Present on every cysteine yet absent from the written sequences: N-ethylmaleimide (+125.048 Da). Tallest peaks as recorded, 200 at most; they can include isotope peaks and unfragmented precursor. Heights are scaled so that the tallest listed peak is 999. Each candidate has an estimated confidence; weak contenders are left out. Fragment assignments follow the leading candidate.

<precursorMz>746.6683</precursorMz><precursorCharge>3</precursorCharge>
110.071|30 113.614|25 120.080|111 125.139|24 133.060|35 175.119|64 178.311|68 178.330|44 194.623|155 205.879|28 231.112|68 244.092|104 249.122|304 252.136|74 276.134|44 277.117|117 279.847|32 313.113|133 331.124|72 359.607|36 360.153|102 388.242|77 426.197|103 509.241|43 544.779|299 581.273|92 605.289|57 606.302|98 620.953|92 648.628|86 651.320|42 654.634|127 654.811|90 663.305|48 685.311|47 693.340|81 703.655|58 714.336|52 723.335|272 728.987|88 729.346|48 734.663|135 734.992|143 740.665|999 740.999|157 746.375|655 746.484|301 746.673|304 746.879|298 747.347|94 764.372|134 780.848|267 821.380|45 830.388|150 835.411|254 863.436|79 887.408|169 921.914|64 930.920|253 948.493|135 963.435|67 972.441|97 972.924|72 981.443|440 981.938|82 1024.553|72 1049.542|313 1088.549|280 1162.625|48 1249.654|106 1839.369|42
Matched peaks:
| m/z | ion |
|---|---|
| 175.119 | y1 +R |
| 388.242 | y3 +GR |
| 194.623 | y3++ |
| 252.136 | y4++ +D |
| 581.273 | y10++ |
| 654.811 | y11++ +F |
| 723.335 | y12++ +H |
| 780.848 | y13++ +D |
| 830.388 | y14++ +V |
| 887.408 | y15++ +N |
| 930.920 | y16++ +S |
| 620.953 | y16+++ |
| 981.443 | y17++ +T |
| 654.634 | y17+++ |
| 703.655 | y18+++ +F |
| 277.117 | b2 +EF |
| 714.336 | y12-H2O++ |
| 821.380 | y14-H2O++ |
| 921.914 | y16-H2O++ |
| 972.441 | y17-H2O++ |
| 972.924 | y17-NH3++ |
| 360.153 | b3-H2O |
| 249.122 | a2 |
| 740.665 | parent-H2O+++ |
| 746.673 | parent+++ |
| 110.071 | immonium H |
| 120.080 | immonium F |
| 740.999 | parent-H2O+++ M+1 |
| 981.938 | y17++ M+1 |
Assignment: EFTSNVDHFGWQTGEDGRR (almost certain)
PTMs: none
Monoisotopic mass: 2236.9886 Da
Backbone bonds with an ion: 12 of 18
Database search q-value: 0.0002
Measured neutral mass: 2236.983 Da
Specificity: one end was not made by the enzyme

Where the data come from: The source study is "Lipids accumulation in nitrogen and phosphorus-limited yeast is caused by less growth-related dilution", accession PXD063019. Organisms in this study: Yarrowia lipolytica and Rhodotorula toruloides. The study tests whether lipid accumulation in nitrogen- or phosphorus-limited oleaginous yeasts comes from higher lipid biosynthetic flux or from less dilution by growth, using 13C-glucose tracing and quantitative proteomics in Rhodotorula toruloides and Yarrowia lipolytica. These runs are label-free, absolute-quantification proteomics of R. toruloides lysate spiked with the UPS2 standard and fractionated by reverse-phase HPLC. Sample conditions: strain: IFO0880; material: cells; method: label-free data-dependent acquisition, Orbitrap Fusion Lumos. Enzymatic digestion was performed using trypsin. Fragmentation used: HCD.